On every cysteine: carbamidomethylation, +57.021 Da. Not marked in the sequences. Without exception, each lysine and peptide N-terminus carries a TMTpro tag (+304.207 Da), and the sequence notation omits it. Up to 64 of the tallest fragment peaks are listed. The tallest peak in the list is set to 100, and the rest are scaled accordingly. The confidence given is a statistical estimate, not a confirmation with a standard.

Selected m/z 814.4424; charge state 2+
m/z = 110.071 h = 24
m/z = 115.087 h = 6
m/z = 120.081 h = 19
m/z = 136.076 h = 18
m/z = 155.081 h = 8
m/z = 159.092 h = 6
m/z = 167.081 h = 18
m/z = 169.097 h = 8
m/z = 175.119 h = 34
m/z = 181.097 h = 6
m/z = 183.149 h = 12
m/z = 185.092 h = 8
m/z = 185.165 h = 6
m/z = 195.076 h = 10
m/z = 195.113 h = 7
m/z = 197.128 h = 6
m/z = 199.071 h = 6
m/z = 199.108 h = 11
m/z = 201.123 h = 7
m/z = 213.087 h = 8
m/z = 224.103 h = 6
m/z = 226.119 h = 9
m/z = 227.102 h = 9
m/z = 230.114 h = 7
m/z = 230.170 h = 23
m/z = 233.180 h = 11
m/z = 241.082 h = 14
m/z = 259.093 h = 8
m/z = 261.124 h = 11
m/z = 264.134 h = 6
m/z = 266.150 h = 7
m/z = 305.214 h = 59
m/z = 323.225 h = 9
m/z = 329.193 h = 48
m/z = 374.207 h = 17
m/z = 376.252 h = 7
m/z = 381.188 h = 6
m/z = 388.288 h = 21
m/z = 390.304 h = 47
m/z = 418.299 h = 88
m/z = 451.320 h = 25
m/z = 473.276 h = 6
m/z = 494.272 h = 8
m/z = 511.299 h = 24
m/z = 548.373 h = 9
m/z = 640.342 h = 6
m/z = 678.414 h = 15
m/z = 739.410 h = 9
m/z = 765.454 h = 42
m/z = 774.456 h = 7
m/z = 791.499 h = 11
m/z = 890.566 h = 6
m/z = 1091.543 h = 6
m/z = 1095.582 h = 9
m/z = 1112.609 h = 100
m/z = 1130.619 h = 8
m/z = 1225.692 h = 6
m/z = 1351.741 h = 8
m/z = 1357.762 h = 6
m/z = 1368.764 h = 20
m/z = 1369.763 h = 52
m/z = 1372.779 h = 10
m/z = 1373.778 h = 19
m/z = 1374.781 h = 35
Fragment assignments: {"175.12": "y1", "329.19": "y3", "418.30": "b1", "678.41": "b3", "791.50": "b4", "890.57": "b5", "511.30": "y5-H3PO4", "640.34": "y6-H3PO4", "739.41": "y7-H3PO4", "1112.61": "y10-H3PO4", "390.30": "a1", "765.45": "parent-H3PO4(2+)", "155.08": "int. PG", "261.12": "int. PY", "374.21": "int. PYL", "473.28": "int. PYLV", "136.08": "immonium Y", "305.21": "whole tag"}
Leading candidate: LPYLVELS(+79.97)PGR (99%)
Modifications: phosphorylation on S8
Monoisotopic mass: 1626.8707 Da
Mass error: -0.3 ppm
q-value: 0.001
Order not shown by the fragments: P2-Y3, E6-S8, P9-G10

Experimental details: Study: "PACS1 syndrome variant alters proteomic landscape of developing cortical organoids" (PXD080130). Material from Homo sapiens was analysed. Experimental condition: material: cortical organoids. Enzyme used for proteolysis: trypsin. The fragmentation method was HCD, and the measurements were made on Orbitrap Fusion Lumos.